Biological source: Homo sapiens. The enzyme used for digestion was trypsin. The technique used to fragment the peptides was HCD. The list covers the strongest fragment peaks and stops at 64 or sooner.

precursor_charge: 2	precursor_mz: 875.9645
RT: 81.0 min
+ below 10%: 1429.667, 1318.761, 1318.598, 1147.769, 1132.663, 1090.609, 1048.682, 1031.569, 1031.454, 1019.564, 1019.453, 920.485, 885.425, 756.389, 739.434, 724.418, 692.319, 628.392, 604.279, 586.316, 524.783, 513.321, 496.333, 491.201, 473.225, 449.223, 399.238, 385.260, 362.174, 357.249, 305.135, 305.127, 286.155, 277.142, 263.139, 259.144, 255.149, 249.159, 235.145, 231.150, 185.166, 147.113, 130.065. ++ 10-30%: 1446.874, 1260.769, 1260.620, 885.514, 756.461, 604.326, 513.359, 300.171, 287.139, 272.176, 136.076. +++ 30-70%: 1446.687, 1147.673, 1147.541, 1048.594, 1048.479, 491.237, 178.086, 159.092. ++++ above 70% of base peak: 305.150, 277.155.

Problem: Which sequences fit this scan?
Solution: {"[Acetyl]-YVWLVYEQDRPLK": "fairly confident, 95%"}

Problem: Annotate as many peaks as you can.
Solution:
immonium Y 136.076
y1+ 147.113
immonium W 159.092
a1+ 178.086
int VY-CO 235.145
int VY 263.139
int WL-CO 272.176
a2+ 277.155
int VW 286.155
b2-H2O+ 287.139
int WL 300.171
b2+ 305.150
y3+ 357.249
b3-H2O+ 473.225
b3+ 491.237
y4-NH3+ 496.333
y4+ 513.359
y8++ 524.783
b4-H2O+ 586.316
b4+ 604.326
y5+ 628.392

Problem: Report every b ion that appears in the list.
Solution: b2, b3 and b4.

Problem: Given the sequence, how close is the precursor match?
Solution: That is an error of +3.1 ppm, since the calculated m/z is 875.9618.

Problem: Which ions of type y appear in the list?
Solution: y1, y3, y4, y5 and y8.